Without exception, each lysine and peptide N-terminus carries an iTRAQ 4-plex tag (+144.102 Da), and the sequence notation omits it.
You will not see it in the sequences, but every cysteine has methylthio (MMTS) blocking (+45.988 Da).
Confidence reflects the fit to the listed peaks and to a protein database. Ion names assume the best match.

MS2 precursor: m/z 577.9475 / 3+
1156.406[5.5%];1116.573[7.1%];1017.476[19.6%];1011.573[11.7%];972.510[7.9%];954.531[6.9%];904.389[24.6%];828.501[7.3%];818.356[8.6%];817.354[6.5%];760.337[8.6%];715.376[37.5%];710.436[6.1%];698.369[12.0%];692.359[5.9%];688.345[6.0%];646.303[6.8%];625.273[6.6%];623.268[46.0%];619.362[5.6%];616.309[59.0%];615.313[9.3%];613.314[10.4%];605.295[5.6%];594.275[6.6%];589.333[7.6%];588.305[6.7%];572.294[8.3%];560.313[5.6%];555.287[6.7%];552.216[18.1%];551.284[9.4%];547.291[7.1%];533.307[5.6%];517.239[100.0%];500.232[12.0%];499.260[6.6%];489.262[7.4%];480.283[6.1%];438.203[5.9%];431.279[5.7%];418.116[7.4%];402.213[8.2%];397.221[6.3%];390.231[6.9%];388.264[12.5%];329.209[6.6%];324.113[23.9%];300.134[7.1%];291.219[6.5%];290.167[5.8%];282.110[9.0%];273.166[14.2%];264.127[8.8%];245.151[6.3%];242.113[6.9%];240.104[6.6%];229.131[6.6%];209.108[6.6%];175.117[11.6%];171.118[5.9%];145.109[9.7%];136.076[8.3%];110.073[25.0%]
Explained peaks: y1 at 175.117, y2 at 324.113, y4 at 552.216, y5 at 623.268, y6 at 760.337, y7 at 817.354, y8 at 904.389, y9 at 1017.476, b1 at 273.166, b2 at 402.213, b3 at 517.239, b4 at 616.309, b5 at 715.376, b8 at 972.510, b9++ at 555.287, y9-H2O++ at 500.232, imm H at 110.073, intact tag at 145.109
Rank 1: QEDVVLSGHAVECR
Probability correct: 0.99
Mods: only the fixed ones
Calculated monoisotopic mass: 1730.8202 Da
Precursor mass error: +0.3 ppm
Explained intensity: 57%
Bonds covered: 12 of 13
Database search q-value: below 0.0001
Protein's organism: Acidithiobacillus ferrooxidans

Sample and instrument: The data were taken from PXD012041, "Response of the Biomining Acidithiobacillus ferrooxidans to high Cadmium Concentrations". The biological material was derived from Acidithiobacillus ferrooxidans ATCC 53993. Sample details: strain: ATCC 53993; material: cells; itraq mix: control (114), adapted to 100 mM CdSO4 (115), 60 min shock in 75 mM CdSO4 (116). Digestion: trypsin. The mass spectrometer used for acquisition was TripleTOF 5600.